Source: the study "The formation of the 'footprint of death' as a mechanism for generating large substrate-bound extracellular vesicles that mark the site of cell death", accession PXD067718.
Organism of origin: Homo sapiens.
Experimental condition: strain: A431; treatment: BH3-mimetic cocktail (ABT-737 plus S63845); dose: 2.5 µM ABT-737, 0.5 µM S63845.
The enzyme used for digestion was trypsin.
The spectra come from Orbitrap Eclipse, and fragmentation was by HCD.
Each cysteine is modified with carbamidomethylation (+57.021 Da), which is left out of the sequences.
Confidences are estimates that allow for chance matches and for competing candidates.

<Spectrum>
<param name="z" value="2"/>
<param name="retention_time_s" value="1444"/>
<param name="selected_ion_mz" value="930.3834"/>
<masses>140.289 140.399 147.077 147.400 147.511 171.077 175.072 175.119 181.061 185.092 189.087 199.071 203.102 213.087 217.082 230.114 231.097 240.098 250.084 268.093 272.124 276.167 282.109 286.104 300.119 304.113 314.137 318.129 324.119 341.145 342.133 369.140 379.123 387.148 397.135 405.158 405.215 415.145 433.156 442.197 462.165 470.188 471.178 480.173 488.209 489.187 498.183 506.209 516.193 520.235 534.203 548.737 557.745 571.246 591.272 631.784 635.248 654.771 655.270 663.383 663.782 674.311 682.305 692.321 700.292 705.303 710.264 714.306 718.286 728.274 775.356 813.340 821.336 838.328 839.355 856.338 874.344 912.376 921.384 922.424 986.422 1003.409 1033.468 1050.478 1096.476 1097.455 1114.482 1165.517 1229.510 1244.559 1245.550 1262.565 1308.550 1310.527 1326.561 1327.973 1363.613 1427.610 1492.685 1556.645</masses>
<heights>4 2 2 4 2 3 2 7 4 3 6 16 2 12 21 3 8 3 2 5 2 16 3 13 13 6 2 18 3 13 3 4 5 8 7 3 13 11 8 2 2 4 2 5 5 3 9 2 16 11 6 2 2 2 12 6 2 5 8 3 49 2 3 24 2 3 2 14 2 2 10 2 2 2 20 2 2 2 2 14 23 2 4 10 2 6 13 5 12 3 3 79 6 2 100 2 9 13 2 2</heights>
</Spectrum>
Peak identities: {"175.12": "y1 +R", "276.17": "y2 +T", "520.24": "y4 +DE", "591.27": "y5 +A", "692.32": "y6 +T", "839.36": "y7 +M[Oxidation]", "986.42": "y8 +F", "1114.48": "y9 +Q", "557.75": "y9²⁺", "1229.51": "y10 +D", "1326.56": "y11 +P", "663.78": "y11²⁺", "1427.61": "y12 +T", "714.31": "y12²⁺", "1556.65": "y13 +E", "217.08": "b2 +ES", "304.11": "b3 +S", "433.16": "b4 +E", "534.20": "b5 +T", "874.34": "b8 +PDQ", "674.31": "y6-H2O", "775.36": "y7-CH4SO", "922.42": "y8-CH4SO", "1050.48": "y9-CH4SO", "1096.48": "y9-H2O", "1097.46": "y9-NH3", "548.74": "y9-H2O²⁺", "1165.52": "y10-CH4SO", "1262.57": "y11-CH4SO", "1308.55": "y11-H2O", "631.78": "y11-CH4SO²⁺", "655.27": "y11-NH3²⁺", "1363.61": "y12-CH4SO", "682.31": "y12-CH4SO²⁺", "705.30": "y12-H2O²⁺", "813.34": "y14-H2O²⁺", "199.07": "b2-H2O", "286.10": "b3-H2O", "415.15": "b4-H2O", "516.19": "b5-H2O", "728.27": "b7-H2O", "856.34": "b8-H2O", "189.09": "a2", "405.16": "a4", "506.21": "a5", "921.38": "precursor-H2O²⁺", "147.08": "int. SS-CO", "175.07": "int. SS", "185.09": "int. PD-CO", "203.10": "int. ET-CO", "213.09": "int. PD", "231.10": "int. ET", "300.12": "int. SET-H2O", "314.14": "int. TPD", "318.13": "int. SET", "341.15": "int. PDQ", "635.25": "int. PDQFM[Oxidation]"}
Hits:
  ESSETPDQFM[Oxidation]TADETR (99%)
Modified residues: oxidation on M10
Molecular formula: C74H114N20O34S
Monoisotopic mass: 1858.7527 Da
Error: -0.2 ppm
Cleavages seen: 13 of 15
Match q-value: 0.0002
Protein: CD44 antigen (CD44, P16070)
Residues: 716-731
Protein's organism: Homo sapiens
Residues the ladder does not order: E1-S2, D13-E14